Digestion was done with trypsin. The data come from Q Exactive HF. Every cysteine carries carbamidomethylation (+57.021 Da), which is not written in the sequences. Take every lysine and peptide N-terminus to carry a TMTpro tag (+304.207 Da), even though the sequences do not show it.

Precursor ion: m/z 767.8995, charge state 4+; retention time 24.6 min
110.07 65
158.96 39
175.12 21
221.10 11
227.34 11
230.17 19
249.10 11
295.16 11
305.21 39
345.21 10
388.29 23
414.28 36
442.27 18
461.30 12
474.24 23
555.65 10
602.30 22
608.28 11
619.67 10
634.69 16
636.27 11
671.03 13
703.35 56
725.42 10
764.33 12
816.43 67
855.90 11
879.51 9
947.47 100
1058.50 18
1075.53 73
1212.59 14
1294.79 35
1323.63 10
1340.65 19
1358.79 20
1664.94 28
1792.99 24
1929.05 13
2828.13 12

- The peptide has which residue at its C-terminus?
  Arginine, R.

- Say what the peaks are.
  y1 at 175.12, y5 at 474.24, y6 at 602.30, y7 at 703.35, y8 at 816.43, y9 at 947.47, y10 at 1075.53, y11 at 1212.59, y12 at 1340.65, y16^2+ at 855.90, b1 at 442.27, b2^2+ at 295.16, b6 at 1358.79, b11^3+ at 619.67, y10-17 at 1058.50, y12-17 at 1323.63, b4-64 at 725.42, b6-64 at 1294.79, b10-64 at 1664.94, b11-64 at 1792.99, a1 at 414.28, int. PGTDQH at 636.27, H immonium at 110.07, intact tag at 305.21

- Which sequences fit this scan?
  HM[Oxidation]VTHKPGTDQHQMLTQGAGNR
Probability: 99%

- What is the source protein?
  Zinc finger E-box binding homeobox 2 (Zeb2, A0A8I6GES1), residues 347 to 368 (shared; other genes: 1).